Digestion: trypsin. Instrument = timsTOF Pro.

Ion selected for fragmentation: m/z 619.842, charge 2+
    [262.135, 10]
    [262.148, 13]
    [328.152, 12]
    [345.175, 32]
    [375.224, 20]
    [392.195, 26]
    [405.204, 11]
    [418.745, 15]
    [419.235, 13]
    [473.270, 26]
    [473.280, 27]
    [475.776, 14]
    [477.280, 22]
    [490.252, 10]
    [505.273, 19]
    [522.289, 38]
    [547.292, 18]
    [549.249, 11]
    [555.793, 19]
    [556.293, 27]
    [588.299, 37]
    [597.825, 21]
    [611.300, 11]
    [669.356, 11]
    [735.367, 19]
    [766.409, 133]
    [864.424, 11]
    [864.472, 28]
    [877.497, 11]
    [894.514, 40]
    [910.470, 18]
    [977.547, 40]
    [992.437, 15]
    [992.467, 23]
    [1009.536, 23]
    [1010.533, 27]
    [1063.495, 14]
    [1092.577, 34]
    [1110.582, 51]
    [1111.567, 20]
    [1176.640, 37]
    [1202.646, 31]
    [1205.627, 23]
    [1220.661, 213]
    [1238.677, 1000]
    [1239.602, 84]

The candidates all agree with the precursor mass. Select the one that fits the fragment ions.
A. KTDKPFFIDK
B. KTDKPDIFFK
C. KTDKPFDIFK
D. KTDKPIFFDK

Option A, KTDKPFFIDK. Series b and y, matched ions: 15 for A, 10 for B, 11 for C and 12 for D.

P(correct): 0.99
Peak identities:
y2 262.135
b3-NH3 328.152
b3 345.175
y3 375.224
PFF internal 392.195
b4 473.270
y8++ 505.273
y4 522.289
y9-NH3++ 547.292
y9++ 555.793
y5 669.356
y6 766.409
b7 864.472
y7-NH3 877.497
y7 894.514
b8 977.547
y8 1009.536
y8 M+1 1010.533
b9 1092.577
y9 1110.582
p 1238.677